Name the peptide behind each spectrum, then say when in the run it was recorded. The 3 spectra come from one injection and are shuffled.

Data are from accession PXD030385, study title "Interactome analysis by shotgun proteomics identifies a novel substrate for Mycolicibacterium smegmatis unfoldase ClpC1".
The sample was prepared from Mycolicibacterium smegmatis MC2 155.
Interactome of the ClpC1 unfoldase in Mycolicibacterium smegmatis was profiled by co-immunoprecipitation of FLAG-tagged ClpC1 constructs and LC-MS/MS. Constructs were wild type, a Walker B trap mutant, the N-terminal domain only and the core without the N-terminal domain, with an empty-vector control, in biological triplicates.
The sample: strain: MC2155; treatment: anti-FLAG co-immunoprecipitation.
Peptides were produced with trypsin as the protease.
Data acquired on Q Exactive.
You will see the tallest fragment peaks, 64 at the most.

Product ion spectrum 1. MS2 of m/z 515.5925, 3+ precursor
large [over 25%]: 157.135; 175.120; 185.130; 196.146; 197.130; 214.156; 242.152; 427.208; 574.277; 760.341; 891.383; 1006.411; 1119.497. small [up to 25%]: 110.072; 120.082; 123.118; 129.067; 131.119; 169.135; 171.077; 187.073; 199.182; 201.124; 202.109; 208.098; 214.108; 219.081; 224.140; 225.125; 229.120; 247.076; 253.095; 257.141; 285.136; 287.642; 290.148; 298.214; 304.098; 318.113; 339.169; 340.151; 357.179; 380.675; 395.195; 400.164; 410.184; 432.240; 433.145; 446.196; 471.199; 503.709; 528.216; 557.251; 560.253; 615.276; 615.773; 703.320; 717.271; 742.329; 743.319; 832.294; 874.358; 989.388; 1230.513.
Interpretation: ALIQIDMGEFHDR, very strong
Peak annotations:
110.07	immonium H
120.08	immonium F
157.14	a2+
175.12	y1+
185.13	b2+
187.07	GE internal
201.12	ID-CO internal
214.11	y3++
214.16	IQ-CO internal
219.08	DM-CO internal
229.12	ID internal
242.15	IQ internal
247.08	DM internal
253.10	HD internal
257.14	FH-CO internal
285.14	FH internal
287.64	y4++
290.15	y2+
298.21	b3+
304.10	DMG internal
318.11	MGE internal
357.18	QID internal
380.68	y6++
400.16	FHD internal
410.18	y3-NH3+
427.21	y3+
433.15	DMGE internal
446.20	y7++
471.20	GEFH internal
503.71	y8++
557.25	y4-NH3+
560.25	y9++
574.28	y4+
615.28	y10-H2O++
615.77	y10-NH3++
703.32	y5+
742.33	y6-H2O+
743.32	y6-NH3+
760.34	y6+
874.36	y7-NH3+
891.38	y7+
989.39	y8-NH3+
1006.41	y8+
1119.50	y9+
tR = 57.7 min

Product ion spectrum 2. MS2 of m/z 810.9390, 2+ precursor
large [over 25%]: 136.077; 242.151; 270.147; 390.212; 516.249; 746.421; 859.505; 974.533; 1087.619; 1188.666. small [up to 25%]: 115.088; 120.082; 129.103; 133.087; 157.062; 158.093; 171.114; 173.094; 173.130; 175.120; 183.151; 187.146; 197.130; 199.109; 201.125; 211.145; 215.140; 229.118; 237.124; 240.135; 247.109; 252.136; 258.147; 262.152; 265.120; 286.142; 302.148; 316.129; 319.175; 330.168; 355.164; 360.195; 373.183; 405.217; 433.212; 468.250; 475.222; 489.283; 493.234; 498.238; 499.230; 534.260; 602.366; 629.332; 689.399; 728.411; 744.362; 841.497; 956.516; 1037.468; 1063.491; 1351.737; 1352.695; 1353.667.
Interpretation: (fo)-QLYTLDLGSLVAGSR, strong
Peak annotations:
136.08	immonium Y
157.06	b1+
158.09	y1-NH3+
171.11	LG internal
173.13	SL-CO internal
175.12	y1+
187.15	TL-CO internal
197.13	TL-H2O internal
201.13	SL internal
215.14	TL internal
229.12	LD internal
237.12	YT-CO internal
240.14	LGS-H2O internal
242.15	a2+
247.11	YT-H2O internal
252.14	b2-H2O+
258.15	LGS internal
262.15	y2+
265.12	YT internal
270.15	b2+
286.14	DLG internal
302.15	y3-NH3+
319.18	y3+
330.17	TLD internal
373.18	y4-NH3+
390.21	y4+
405.22	a3+
433.21	b3+
489.28	y5+
493.23	YTLD internal
516.25	b4-H2O+
534.26	b4+
602.37	y6+
629.33	b5-H2O+
689.40	y7+
728.41	y8-H2O+
744.36	b6-H2O+
746.42	y8+
841.50	y9-H2O+
859.51	y9+
956.52	y10-H2O+
974.53	y10+
1087.62	y11+
1188.67	y12+
1351.74	y13+
tR = 76.5 min

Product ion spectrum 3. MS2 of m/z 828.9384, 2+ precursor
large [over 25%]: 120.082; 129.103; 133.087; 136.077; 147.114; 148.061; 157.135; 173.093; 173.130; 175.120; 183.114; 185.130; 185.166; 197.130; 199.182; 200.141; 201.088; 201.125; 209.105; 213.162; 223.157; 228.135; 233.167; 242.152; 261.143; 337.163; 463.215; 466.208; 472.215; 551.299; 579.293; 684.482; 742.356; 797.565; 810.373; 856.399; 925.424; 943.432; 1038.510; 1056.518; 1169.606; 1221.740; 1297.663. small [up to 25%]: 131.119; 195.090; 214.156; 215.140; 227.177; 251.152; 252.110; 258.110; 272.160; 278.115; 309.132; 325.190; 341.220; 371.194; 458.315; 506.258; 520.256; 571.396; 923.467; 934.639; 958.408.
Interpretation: AHQEIYNSLLQVLE, very strong
Peak annotations:
136.08	immonium Y
148.06	y1+
173.13	SL-CO internal
183.11	SL-H2O internal
185.17	VL-CO internal
199.18	LL-CO internal
200.14	QV-CO internal
201.13	SL internal
209.11	b2+
213.16	VL internal
214.16	LQ-CO internal
227.18	LL internal
228.14	QV internal
242.15	LQ internal
258.11	QE internal
261.14	y2+
278.12	YN internal
337.16	b3+
341.22	LQV internal
371.19	QEI internal
463.22	b8-H2O++
466.21	b4+
472.22	b8++
551.30	a5+
579.29	b5+
742.36	b6+
856.40	b7+
925.42	b8-H2O+
943.43	b8+
1038.51	b9-H2O+
1056.52	b9+
1169.61	b10+
1297.66	b11+
tR = 68.6 min